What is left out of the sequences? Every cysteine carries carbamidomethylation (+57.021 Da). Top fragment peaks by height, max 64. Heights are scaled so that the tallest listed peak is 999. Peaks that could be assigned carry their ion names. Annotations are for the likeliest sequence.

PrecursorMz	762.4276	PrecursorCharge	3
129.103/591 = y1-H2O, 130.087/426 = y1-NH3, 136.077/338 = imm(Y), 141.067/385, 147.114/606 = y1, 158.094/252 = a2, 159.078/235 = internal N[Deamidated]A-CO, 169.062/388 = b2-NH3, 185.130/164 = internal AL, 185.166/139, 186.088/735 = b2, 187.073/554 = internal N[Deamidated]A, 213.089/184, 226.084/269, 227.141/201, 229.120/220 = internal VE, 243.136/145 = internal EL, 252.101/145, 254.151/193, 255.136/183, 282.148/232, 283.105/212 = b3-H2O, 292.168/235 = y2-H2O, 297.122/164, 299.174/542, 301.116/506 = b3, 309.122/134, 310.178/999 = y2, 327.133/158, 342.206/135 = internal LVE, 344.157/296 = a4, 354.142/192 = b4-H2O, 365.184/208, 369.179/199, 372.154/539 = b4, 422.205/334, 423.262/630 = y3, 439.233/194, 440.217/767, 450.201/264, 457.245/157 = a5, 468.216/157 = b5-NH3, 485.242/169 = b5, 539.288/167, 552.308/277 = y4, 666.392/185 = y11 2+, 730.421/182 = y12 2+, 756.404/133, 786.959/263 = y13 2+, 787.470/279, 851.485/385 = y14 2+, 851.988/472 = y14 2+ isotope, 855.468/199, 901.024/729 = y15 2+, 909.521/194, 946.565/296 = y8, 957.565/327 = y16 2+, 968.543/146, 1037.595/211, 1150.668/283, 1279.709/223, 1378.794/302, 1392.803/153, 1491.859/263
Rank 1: GQN[Deamidated]ALVELQTQRPIALELYK, 95%
Mods: deamidation on N3
Precursor neutral mass: 2284.261 Da
Residues the ladder does not order: G1-Q2, T10-R12, P13-L16

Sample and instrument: Organism(s): Homo sapiens. Protease for the digest: trypsin. The method of fragmentation was HCD.